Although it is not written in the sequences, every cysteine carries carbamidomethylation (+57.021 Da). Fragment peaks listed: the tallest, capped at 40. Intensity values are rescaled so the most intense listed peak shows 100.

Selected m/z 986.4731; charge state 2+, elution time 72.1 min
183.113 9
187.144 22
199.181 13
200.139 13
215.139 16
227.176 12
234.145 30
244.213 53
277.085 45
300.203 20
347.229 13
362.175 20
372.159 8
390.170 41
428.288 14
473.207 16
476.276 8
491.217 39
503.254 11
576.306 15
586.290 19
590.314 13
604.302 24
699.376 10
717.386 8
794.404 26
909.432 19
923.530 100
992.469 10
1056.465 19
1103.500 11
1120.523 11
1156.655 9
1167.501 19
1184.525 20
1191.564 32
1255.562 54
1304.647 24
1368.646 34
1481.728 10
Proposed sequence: TLM(ox)ELLAQM(ox)DGFNEISK
How sure: near certain
Molecular formula: C84H138N20O30S2 | Monoisotopic mass: 1970.9329 Da | Error: -0.6 ppm | Bond coverage: 13 of 16 | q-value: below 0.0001 | Protein match: 26S protease regulatory subunit, putative (EHI_194570, C4LZW8) | Location: 258-274 | Organism: Entamoeba histolytica | Observed mass: 1970.932 Da | Order not fixed by the main ion series: T1-L2, G11-F12, S16-K17
Fragment ions:
183.113 9 none
187.144 22 a2
199.181 13 int LL-28
200.139 13 none
215.139 16 b2
227.176 12 int LL
234.145 30 y2
244.213 53 none
277.085 45 int M(ox)E
300.203 20 none
347.229 13 y3
362.175 20 b3
372.159 8 int LM(ox)E-18
390.170 41 int LM(ox)E
428.288 14 none
473.207 16 b4-18
476.276 8 y4
491.217 39 b4
503.254 11 int LM(ox)EL
576.306 15 a5
586.290 19 b5-18
590.314 13 y5
604.302 24 b5
699.376 10 b6-18
717.386 8 b6
794.404 26 y7
909.432 19 y8
923.530 100 none
992.469 10 y9-64
1056.465 19 y9
1103.500 11 none
1120.523 11 y10-64
1156.655 9 none
1167.501 19 y10-17
1184.525 20 y10
1191.564 32 y11-64
1255.562 54 y11
1304.647 24 y12-64
1368.646 34 y12
1481.728 10 y13

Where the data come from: In terms of species, the sample is from Entamoeba histolytica HM-1:IMSS. Conditions of this sample: strain: HM-1:IMSS; material: trophozoites; genotype: empty vector (pEhEx-HA mock); treatment: DSP crosslinking; medium: BIS medium; extract: anti-HA co-immunoprecipitation eluate. enzyme=trypsin. The instrument was Orbitrap Fusion Lumos.